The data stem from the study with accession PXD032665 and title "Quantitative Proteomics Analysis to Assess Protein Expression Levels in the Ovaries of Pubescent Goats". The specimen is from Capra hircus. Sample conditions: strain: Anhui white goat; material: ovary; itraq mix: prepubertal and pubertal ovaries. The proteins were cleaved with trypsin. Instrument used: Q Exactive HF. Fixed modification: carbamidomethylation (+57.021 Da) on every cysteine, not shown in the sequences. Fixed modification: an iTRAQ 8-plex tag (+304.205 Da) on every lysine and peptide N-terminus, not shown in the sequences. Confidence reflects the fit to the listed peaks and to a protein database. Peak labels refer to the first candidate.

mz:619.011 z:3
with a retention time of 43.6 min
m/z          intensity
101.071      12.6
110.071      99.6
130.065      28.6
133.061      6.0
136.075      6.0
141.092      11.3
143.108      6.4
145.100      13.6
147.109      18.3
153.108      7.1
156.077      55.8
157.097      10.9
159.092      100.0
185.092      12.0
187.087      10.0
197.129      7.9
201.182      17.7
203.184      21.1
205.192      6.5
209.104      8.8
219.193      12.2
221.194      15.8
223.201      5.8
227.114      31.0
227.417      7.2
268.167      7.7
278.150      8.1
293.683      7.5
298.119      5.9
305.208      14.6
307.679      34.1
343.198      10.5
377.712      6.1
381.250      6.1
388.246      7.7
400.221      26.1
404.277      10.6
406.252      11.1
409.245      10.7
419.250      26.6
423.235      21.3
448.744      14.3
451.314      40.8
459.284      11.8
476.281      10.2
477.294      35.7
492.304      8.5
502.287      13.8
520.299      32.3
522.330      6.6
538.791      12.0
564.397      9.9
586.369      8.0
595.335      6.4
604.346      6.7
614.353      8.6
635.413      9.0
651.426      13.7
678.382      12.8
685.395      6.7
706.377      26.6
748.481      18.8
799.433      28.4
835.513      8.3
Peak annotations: y1 (451.314); y2 (564.397); y3 (651.426); y4 (748.481); y5 (835.513); b1 (419.250); b2 (520.299); b3 (706.377); b2-H2O (502.287); a2 (492.304); a3 (678.382); immonium Q (101.071); immonium W (159.092); whole tag (305.208)
Matches:
1. NTWWQSPSIK (confident)
Modified residues: only the fixed ones
Backbone bonds with an ion: 8 of 9
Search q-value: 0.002
Measured neutral mass: 1854.011 Da
Residues the ladder does not order: W4-Q5